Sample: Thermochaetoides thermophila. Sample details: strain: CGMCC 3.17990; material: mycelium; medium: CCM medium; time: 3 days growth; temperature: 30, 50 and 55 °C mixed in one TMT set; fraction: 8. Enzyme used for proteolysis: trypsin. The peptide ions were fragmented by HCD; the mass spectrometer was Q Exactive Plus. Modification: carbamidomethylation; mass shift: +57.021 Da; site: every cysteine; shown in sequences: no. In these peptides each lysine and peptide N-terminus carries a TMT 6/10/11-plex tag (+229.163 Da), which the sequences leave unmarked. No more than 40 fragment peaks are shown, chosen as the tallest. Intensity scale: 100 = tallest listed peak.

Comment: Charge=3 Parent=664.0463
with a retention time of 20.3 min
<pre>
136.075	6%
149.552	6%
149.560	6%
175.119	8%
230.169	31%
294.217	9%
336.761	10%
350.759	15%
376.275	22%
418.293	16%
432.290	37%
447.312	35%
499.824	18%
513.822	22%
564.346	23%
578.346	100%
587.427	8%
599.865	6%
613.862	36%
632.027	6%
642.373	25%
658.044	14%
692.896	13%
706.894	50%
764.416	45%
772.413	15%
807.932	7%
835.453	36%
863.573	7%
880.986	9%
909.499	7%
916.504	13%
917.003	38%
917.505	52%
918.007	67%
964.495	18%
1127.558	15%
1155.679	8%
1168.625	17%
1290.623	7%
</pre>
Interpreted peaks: 376.275 y1; 447.312 y2; 764.416 y5; 835.453 y6; 964.495 y7; 1127.558 y8; 1290.623 y9; 587.427 b1; 294.217 b1++; 350.759 b2++; 863.573 b3; 432.290 b3++; 513.822 b4++; 1155.679 b5; 613.862 b6++; 642.373 b7++; 706.894 b8++; 772.413 b9++; 807.932 b10++; 658.044 precursor-H2O+++; 136.075 immonium Y; 230.169 intact tag
Candidate: KLYYEAGEMAK
Confidence in the match: firm
Chemical formula: C83[13C]12H151N16[15N]3O24S
Calculated mass: 1989.1214 Da
Bonds covered: 10 of 10
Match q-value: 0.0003
From protein: Dihydrolipoamide acetyltransferase component of pyruvate dehydrogenase complex (CTHT_0009610, G0S0D3)
Residues: 109-119
Organism: Chaetomium thermophilum
Order taken from the database: none